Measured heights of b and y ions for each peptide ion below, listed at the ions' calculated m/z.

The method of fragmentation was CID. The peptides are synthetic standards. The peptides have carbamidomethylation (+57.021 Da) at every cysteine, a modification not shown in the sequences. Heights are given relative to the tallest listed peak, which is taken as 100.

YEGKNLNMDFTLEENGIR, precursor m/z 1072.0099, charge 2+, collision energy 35
345.224  2% y3 | 350.135  2% b3 | 459.267  17% y4 | 478.230  4% b4 | 539.780  3% y9(2+) |
588.310  36% y5 | 592.273  11% b5 | 597.293  3% y10(2+) | 657.295  2% b11(2+) | 662.814  2% y11(2+) |
705.357  17% b6 | 713.837  1% b12(2+) | 717.353  25% y6 | 719.835  2% y12(2+) | 778.359  1% b13(2+) |
819.400  10% b7 | 830.437  20% y7 | 833.399  4% y14(2+) | 842.880  3% b14(2+) | 897.446  22% y15(2+) |
899.901  6% b15(2+) | 925.957  100% y16(2+) | 928.412  3% b16(2+) | 931.484  36% y8 | 950.440  14% b8 |
984.954  9% b17(2+) | 990.478  11% y17(2+) | 1065.467  5% b9 | 1078.553  64% y9 | 1193.580  48% y10 |
1212.535  9% b10 | 1313.583  4% b11 | 1324.620  39% y11 | 1426.667  10% b12 | 1438.663  62% y12 |
1551.747  39% y13 | 1555.710  12% b13 | 1665.790  39% y14 | 1684.752  6% b14 | 1798.795  3% b15 |
1968.901  9% b17

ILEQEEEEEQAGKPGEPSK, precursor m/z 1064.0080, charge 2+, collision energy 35
331.198  13% y3 | 460.240  2% y4 | 484.277  2% b4 | 499.767  2% y10(2+) | 517.262  4% y5 |
613.319  4% b5 | 614.314  100% y6 | 742.362  16% b6 | 757.354  2% b13(2+) | 757.852  5% y14(2+) |
799.431  32% y8 | 822.373  2% y15(2+) | 870.468  28% y9 | 871.404  18% b7 | 886.403  10% y16(2+) |
950.924  19% y17(2+) | 990.955  1% b18(2+) | 998.527  14% y10 | 1000.447  17% b8 | 1007.466  6% y18(2+) |
1127.569  18% y11 | 1129.490  16% b9 | 1256.612  15% y12 | 1257.548  27% b10 | 1328.585  29% b11 |
1385.654  21% y13 | 1513.702  10% b13 | 1514.697  19% y14 | 1643.740  5% y15 | 1796.818  12% b16

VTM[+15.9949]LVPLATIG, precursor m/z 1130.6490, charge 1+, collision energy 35
560.311  8% b5 | 571.345  42% y6 | 657.364  4% b6 | 770.448  8% b7 | 841.485  36% b8 |
942.533  30% b9 | 1055.617  100% b10

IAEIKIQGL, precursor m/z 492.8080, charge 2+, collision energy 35
185.128  28% b2 | 189.123  10% y2 | 314.171  17% b3 | 317.182  4% y3 | 398.750  10% b7(2+) |
400.747  8% y7(2+) | 427.255  21% b4 | 430.266  4% y4 | 436.266  6% y8(2+) | 555.350  3% b5 |
558.361  28% y5 | 668.434  8% b6 | 671.445  36% y6 | 796.493  26% b7 | 800.488  100% y7 |
853.514  4% b8 | 871.525  19% y8

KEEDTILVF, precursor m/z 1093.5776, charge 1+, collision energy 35
387.187  5% b3 | 502.214  20% b4 | 603.262  10% b5 | 716.346  40% b6 | 829.430  45% b7 |
928.499  100% b8